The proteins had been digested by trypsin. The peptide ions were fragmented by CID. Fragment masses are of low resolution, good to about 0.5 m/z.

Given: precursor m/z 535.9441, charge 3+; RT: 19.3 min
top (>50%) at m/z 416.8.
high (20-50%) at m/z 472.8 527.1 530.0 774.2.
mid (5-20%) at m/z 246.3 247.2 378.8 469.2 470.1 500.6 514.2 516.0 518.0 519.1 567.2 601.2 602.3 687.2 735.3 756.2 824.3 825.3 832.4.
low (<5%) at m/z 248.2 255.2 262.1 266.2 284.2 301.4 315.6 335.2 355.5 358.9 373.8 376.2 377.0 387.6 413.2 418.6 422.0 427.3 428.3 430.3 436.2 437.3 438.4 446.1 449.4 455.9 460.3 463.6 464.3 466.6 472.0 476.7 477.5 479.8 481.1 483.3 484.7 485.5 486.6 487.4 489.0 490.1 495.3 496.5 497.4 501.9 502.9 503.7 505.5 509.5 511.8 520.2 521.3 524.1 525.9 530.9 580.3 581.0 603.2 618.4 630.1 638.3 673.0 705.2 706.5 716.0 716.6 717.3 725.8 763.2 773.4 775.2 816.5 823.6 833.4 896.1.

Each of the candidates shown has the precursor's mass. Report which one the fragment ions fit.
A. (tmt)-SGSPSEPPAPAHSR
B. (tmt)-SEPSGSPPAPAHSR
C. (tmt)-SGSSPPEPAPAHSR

B, sequence (tmt)-SEPSGSPPAPAHSR. How many b and y ions does each candidate match? 13 for A, 17 for B and 11 for C.

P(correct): 0.99
Peak identities: 416.8: y8^2+ | 446.1: b2 | 470.1: y4 | 530.0: parent-18^3+ | 567.2: y5 | 602.3: a4 | 630.1: b4 | 638.3: y6 | 687.2: b5 | 735.3: y7 | 756.2: b6-18 | 774.2: b6 | 775.2: b6 isotope | 832.4: y8 | 833.4: y8 isotope